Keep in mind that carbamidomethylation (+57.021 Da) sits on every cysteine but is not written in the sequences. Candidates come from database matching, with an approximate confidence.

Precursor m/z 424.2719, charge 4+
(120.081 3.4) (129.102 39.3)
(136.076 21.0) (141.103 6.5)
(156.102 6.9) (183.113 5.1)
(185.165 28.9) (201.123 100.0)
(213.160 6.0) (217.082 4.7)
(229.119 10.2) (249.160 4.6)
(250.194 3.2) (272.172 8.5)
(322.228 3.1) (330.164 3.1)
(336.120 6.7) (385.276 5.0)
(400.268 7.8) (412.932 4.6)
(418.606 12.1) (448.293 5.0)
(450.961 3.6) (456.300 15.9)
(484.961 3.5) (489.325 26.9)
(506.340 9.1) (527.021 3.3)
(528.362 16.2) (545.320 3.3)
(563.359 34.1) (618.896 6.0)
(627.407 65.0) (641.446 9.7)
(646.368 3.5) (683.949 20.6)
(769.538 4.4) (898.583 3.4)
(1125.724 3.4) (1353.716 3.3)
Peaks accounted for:
y2+ +PR: 272.172
y3+ +K: 400.268
y4+ +K: 528.362
y5+ +I: 641.446
y6+ +K: 769.538
y6++: 385.276
y7+ +E: 898.583
y8++ +L: 506.340
y9++ +N: 563.359
y10++ +K: 627.407
y10+++: 418.606
y11++ +I: 683.949
y11+++: 456.300
y12+++ +V: 489.325
y13+++ +I: 527.021
b2+ +DI: 229.119
y10-NH3++: 618.896
a2+: 201.123
int. IV-CO: 185.165
int. IV: 213.160
Possible peptides:
1. DIVIKNLEKIKKPR: firm
Mass error: -1.7 ppm; Share of listed intensity explained: 74%; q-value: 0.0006; From protein: Proteasome activator complex subunit 3 isoform X1 (LOC113498463, A0A7E5W0X8); Protein's organism: Trichoplusia ni; Observed mass: 1693.058 Da; Termini: one end was not made by the enzyme; Residues whose order the peaks leave open: P13-R14

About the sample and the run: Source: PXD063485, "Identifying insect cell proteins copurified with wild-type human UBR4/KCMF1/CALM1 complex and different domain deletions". The analysed material came from Trichoplusia ni. Recorded for this sample: strain: High Five cells; material: purified recombinant human UBR4/KCMF1/CALM1 complex with copurified insect proteins; extract: HisTrap affinity and size-exclusion purification. The proteins had been digested by Asp-N. Run on Orbitrap Exploris 480, fragmented with HCD.